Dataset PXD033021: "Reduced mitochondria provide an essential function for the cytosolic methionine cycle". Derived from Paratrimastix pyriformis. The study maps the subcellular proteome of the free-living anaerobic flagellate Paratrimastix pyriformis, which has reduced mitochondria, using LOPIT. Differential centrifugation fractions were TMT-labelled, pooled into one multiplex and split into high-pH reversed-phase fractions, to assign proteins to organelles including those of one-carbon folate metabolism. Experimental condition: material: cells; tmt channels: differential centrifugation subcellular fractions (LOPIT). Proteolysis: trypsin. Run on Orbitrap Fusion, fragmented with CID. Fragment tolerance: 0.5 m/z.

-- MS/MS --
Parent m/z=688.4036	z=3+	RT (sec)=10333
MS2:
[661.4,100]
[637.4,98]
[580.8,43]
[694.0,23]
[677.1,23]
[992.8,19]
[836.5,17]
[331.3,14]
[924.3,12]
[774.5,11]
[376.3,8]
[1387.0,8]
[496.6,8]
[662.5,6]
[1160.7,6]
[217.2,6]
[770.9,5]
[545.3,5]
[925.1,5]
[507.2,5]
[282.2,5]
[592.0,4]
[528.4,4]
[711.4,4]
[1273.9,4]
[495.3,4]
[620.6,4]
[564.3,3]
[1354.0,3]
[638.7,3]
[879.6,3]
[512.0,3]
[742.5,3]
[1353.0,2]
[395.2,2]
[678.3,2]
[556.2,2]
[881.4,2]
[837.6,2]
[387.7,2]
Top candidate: (tmt)-IPYFELPALLPGM(ox)K(tmt), 85% / (tmt)-IPYFELPALLP(ox)GMK(tmt), 15%
Modified residues: a TMT 6/10/11-plex tag on the N-terminus, oxidation on M13 and a TMT 6/10/11-plex tag on K14 | Chemical formula: C94[13C]8H161N17[15N]2O23S | Monoisotopic mass: 2062.1943 Da | Error: -2.6 ppm | Share of listed intensity explained: 46% | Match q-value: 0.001 | Species: Paratrimastix pyriformis
What each peak is (first sequence): y1 376.3; b7++ 545.3; b8++ 580.8; b9++ 637.4; b10++ 694.0; b11++ 742.5; b5 879.6; b6 992.8; b8 1160.7; b9 1273.9; b10 1387.0